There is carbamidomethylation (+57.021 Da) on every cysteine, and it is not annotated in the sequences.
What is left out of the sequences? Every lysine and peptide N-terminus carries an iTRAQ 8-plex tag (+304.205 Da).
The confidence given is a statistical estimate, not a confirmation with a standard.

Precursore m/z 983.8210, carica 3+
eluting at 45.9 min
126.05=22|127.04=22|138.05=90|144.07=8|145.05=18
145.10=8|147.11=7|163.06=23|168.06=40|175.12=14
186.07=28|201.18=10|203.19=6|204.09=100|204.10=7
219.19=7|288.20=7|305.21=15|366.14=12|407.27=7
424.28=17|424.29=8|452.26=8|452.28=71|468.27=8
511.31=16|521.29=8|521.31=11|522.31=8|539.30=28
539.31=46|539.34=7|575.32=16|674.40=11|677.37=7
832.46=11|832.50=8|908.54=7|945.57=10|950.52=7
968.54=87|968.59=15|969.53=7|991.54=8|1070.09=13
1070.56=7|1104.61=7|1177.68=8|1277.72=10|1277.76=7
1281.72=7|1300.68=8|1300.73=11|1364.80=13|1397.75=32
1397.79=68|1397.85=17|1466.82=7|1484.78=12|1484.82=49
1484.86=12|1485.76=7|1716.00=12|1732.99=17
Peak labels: 175.12: y1+ +R, 288.20: y2+ +L, 575.32: y4+ +TW, 674.40: y5+ +V, 1281.72: y11+, 452.28: b1+ +F, 539.31: b2+ +S, 832.50: b5+ +PPV, 945.57: b6+ +I, 1177.68: y10-NH3+, 424.28: a1+, 511.31: a2+, 138.05: HexNAc fragment oxonium, 144.07: HexNAc fragment oxonium, 168.06: HexNAc-2H2O oxonium, 186.07: HexNAc-H2O oxonium, 204.09: HexNAc oxonium, 366.14: HexHexNAc oxonium, 968.54: Y1++, 1070.09: Y2++, 1732.99: Y0+, 305.21: cleaved tag
Assignment: FSPPVIN[Glycan:HexNAc2Hex5]VTWLR
Estimated confidence: fairly high
Precursor error: +6.9 ppm
Matched intensity: 53%
Bonds covered: 8 of 11
Neutral mass: 2948.441 Da

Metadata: The sample derives from Felis catus. Sample conditions: time: 7 days post-infection. The proteins were cleaved with trypsin. Measured on TripleTOF 5600.